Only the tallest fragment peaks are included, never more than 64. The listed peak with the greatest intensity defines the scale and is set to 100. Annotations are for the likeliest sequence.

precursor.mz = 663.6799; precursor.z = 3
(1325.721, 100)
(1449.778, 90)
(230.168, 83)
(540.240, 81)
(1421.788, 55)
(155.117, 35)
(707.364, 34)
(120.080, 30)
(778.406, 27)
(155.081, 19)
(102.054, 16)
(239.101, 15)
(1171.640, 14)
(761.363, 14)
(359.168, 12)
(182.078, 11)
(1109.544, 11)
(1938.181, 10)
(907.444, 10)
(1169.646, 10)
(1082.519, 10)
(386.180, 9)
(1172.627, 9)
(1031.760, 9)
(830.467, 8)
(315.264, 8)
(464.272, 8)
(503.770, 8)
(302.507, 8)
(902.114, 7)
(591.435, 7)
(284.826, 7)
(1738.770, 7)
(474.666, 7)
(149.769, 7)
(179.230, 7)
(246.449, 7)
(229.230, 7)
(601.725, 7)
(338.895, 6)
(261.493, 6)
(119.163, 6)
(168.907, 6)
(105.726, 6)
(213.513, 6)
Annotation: 102.054: E immonium | 120.080: F immonium | 182.078: y1 | 230.168: cleaved tag | 239.101: y2 | 359.168: internal PGFG | 464.272: b2 | 540.240: y5 | 707.364: b4 | 778.406: b5 | 907.444: b6 | 1421.788: a9 | 1449.778: b9
Peptide call: (+229.16)-FSWGAEGQK(+229.16)PGFGY (99%)
Modifications: a TMT 6/10/11-plex tag on the N-terminus and a TMT 6/10/11-plex tag on K9 | Calculated mass: 1988.0198 Da | Precursor error: -1.0 ppm | Explained intensity: 55% | Measured neutral mass: 1988.018 Da | Termini: one end was not made by the enzyme | Order not shown by the fragments: F1-S2, W3-G4, G7-K9, P10-F12

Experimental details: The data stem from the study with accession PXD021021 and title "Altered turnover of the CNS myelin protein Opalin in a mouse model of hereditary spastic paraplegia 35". Sample origin: Mus musculus. Recorded for this sample: material: brain myelin; mixed conditions: wild type and FA2H knockout at 6, 13 and 17 months. Enzyme used for proteolysis: trypsin. The measurements were made on LTQ Orbitrap Velos. Where isotope peaks gave a fragment's charge, it was converted to its singly charged m/z.